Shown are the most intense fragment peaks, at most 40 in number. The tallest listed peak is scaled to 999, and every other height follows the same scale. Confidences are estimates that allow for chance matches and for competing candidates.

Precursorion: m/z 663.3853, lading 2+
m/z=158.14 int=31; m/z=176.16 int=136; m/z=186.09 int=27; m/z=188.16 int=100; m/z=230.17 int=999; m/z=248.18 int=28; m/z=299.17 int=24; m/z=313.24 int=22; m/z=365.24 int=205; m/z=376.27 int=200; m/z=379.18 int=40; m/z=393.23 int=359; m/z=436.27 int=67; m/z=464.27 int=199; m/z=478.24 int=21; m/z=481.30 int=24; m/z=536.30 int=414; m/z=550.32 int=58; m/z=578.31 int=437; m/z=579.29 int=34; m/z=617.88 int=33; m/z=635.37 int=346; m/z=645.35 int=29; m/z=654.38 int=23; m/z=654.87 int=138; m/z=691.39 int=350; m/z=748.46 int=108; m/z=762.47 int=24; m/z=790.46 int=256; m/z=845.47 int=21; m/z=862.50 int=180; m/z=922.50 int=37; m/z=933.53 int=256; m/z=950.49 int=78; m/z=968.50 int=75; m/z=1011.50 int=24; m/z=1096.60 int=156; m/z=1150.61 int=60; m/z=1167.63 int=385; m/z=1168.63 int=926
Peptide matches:
1) (tmt)-YANIVC(cam)K(tmt) (secure)
PTMs: a TMT 6/10/11-plex tag on the N-terminus, carbamidomethylation on C6 and a TMT 6/10/11-plex tag on K7; Formula: C54[13C]8H102N12[15N]2O15S; Theoretical neutral mass: 1324.7579 Da; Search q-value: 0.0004; From protein: Small ribosomal subunit protein uS13 (NEMVEDRAFT_v1g245261, A7SH82); Protein positions: 40-46; Taxon: Nematostella vectensis; Observed mass: 1324.756 Da; Stretches of unproven order: none
What each peak is:
- int AN, 186.09
- whole tag, 230.17
- int ANI, 299.17
- a1+, 365.24
- y1+, 376.27
- b1+, 393.23
- a2+, 436.27
- b2+, 464.27
- y2+, 536.30
- a3+, 550.32
- b3+, 578.31
- y3+, 635.37
- precursor-H2O++, 654.38
- precursor-NH3++, 654.87
- b4+, 691.39
- y4+, 748.46
- a5+, 762.47
- b5+, 790.46
- y5-NH3+, 845.47
- y5+, 862.50
- a6+, 922.50
- y6+, 933.53
- b6+, 950.49

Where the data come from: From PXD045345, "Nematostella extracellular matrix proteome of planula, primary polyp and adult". This sample is of Nematostella vectensis origin. Experimental condition: material: decellularized mesoglea (extracellular matrix). Protease used: trypsin. Which instrument? Q Exactive.